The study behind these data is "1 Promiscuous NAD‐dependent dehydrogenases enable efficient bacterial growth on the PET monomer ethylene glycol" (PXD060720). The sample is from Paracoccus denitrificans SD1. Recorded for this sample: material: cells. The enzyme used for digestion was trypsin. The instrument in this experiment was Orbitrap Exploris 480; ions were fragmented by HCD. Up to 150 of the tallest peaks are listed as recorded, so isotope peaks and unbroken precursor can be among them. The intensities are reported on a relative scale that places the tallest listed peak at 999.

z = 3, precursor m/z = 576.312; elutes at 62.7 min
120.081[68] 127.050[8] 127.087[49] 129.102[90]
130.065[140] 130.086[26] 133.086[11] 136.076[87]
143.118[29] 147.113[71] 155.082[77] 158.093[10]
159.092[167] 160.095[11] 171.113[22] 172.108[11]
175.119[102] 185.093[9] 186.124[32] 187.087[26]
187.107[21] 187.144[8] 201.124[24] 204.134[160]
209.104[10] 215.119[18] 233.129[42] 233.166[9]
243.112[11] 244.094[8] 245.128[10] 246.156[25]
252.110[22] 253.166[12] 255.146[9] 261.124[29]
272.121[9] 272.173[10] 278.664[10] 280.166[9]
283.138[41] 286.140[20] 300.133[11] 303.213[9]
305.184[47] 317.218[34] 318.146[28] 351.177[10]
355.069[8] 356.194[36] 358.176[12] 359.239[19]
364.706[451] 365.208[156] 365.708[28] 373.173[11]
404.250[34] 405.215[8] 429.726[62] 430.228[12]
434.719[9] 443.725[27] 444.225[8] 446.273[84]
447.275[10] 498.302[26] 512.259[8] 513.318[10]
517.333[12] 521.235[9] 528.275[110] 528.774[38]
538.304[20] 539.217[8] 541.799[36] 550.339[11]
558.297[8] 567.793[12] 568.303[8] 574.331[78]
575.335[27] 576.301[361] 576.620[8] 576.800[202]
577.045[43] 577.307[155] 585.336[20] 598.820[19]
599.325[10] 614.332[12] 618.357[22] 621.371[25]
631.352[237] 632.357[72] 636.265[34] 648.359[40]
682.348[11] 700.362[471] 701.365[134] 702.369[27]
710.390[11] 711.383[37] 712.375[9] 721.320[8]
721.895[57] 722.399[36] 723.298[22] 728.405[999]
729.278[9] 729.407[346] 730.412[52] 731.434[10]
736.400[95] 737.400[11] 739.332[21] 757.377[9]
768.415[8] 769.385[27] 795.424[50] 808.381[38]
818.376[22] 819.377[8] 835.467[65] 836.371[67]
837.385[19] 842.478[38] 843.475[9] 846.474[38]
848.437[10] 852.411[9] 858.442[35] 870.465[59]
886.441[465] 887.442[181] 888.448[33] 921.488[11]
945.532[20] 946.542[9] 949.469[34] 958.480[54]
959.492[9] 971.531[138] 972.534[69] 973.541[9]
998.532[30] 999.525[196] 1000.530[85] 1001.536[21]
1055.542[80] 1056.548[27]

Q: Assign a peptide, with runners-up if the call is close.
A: LRVESDWLPGQSLAR, firm, 99%

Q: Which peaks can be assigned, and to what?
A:
- 728.405: y(7)
- 700.362: b(6)
- 886.441: b(7)
- 364.706: y(7)^2
- 729.407: y(7) 13C
- 631.352: y(6)
- 999.525: b(8)
- 887.442: b(7) 13C
- 159.092: W immonium
- 365.208: y(7)^2 13C
- 971.531: a(8)
- 701.365: b(6) 13C
- 175.119: y(1)
- 1000.530: b(8) 13C
- 446.273: y(4)
- 574.331: y(5)
- 155.082: internal-PG
- 632.357: y(6) 13C
- 972.534: a(8) 13C
- 730.412: y(7) 13C2
- 127.087: b(2)-NH3^2
- 283.138: internal-PGQ
- 711.383: y(7)-NH3
- 356.194: y(7)-NH3^2
- 858.442: a(7)
- 888.448: b(7) 13C2
- 365.708: y(7)^2 13C2
- 443.725: b(7)^2
- 702.369: b(6) 13C2
- 575.335: y(5) 13C
- 498.302: b(4)
- 246.156: y(2)
- 201.124: internal-SL
- 1001.536: b(8) 13C2
- 585.336: b(5)
- 359.239: y(3)
- 614.332: y(6)-NH3
- 253.166: b(2)-NH3
- 710.390: y(7)-H2O
- 682.348: b(6)-H2O
- 160.095: W immonium 13C
- 278.664: y(5)-H2O^2
- 447.275: y(4) 13C
- 158.093: y(1)-NH3
- 434.719: b(7)-H2O^2
- 973.541: a(8) 13C2
- 568.303: b(5)-NH3
- 444.225: b(7)^2 13C

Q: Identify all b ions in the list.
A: b4, b5, b6, b7 and b8.

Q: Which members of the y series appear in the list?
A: y1, y2, y3, y4, y5, y6 and y7.

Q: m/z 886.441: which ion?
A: At m/z 886.441: b(7), corresponding to the first 7 residues (LRVESDW), charge 1+.